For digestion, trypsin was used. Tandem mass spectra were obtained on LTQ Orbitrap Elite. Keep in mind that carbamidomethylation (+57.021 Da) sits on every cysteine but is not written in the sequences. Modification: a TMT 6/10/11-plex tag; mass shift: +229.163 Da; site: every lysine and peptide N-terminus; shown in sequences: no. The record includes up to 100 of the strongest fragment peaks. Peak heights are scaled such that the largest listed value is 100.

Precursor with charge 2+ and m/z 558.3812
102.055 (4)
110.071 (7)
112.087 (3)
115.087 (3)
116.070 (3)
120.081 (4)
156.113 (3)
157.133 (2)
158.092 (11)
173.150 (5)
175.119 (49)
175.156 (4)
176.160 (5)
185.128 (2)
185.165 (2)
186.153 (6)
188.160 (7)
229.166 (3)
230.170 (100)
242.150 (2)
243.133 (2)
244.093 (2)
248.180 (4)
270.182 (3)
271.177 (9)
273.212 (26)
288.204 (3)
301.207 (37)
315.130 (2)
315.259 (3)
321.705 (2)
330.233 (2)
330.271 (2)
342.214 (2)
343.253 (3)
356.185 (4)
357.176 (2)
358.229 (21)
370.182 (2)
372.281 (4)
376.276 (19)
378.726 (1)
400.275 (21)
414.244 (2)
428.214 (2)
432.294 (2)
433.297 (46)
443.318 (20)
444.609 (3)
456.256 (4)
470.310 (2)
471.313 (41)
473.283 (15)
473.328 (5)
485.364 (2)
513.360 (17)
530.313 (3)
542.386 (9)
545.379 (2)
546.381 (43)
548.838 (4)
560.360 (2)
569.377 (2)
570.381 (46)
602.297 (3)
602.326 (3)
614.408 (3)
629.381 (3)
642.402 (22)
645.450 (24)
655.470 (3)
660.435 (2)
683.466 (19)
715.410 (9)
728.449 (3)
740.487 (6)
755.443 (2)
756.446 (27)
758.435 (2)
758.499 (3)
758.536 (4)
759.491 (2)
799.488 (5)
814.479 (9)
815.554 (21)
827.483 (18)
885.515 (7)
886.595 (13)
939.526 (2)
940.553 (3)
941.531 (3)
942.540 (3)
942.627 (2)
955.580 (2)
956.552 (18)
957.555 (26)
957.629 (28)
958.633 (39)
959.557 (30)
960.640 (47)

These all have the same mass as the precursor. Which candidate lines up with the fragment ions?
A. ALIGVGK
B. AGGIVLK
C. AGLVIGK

Candidate C. Matched b and y ions: 6 for A, 6 for B and 12 for C.

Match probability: 0.99
What each peak is:
m/z 230.170: tag ion
m/z 270.182: GLV internal
m/z 273.212: a(1)
m/z 301.207: b(1)
m/z 330.233: a(2)
m/z 358.229: b(2)
m/z 376.276: y(1)
m/z 433.297: y(2)
m/z 443.318: a(3)
m/z 471.313: b(3)
m/z 542.386: a(4)
m/z 546.381: y(3)
m/z 570.381: b(4)
m/z 645.450: y(4)
m/z 655.470: a(5)
m/z 683.466: b(5)
m/z 740.487: b(6)
m/z 758.536: y(5)
m/z 815.554: y(6)